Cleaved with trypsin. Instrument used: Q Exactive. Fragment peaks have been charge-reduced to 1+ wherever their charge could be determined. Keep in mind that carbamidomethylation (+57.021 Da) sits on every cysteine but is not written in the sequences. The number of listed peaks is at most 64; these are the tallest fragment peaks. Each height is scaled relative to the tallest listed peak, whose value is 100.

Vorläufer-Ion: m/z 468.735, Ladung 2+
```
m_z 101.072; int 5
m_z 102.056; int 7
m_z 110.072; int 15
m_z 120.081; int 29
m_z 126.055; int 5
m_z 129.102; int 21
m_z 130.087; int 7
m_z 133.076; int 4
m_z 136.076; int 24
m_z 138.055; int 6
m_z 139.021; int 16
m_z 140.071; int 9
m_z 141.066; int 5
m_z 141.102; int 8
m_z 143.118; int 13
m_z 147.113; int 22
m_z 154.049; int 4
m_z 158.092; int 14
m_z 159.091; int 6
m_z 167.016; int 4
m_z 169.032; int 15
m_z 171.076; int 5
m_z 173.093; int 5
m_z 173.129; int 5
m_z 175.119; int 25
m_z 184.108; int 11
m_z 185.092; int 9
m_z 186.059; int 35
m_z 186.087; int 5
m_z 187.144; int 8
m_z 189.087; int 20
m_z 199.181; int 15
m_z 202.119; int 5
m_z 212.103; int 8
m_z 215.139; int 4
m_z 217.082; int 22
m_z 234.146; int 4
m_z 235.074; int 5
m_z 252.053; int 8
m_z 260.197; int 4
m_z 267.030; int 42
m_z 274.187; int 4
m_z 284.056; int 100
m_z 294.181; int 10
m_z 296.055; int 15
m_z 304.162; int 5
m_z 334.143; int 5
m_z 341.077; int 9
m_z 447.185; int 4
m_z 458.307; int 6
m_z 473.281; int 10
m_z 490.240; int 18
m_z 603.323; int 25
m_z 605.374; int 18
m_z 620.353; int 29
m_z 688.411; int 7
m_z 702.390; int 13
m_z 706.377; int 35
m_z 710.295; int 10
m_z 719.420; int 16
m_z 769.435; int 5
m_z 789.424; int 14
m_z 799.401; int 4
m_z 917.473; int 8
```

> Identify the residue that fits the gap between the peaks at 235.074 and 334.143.
The separation is 99.069, consistent with valine (V) at residue mass 99.068.

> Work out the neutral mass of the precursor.
The value is 935.455 Da, the product of (m/z − 1.00728) and 2.

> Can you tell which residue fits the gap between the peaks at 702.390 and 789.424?
Spacing 87.034 -> serine (S), residue mass 87.032.

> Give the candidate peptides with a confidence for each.
M[+15.9949]SVIWER [high, 99%]

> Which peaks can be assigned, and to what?
ion	m/z
y1+	175.12
y2+	304.16
y3+	490.24
y4+	603.32
y5+	702.39
y6+	789.42
b2+	235.07
b3+	334.14
y1-NH3+	158.09
b2-CH4SO+	171.08
immonium E	102.06
immonium W	159.09

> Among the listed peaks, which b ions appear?
b2 and b3.

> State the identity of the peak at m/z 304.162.
It is y2+ at m/z 304.162: the last 2 residues (ER), charge 1+.

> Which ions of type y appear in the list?
y1, y2, y3, y4, y5 and y6.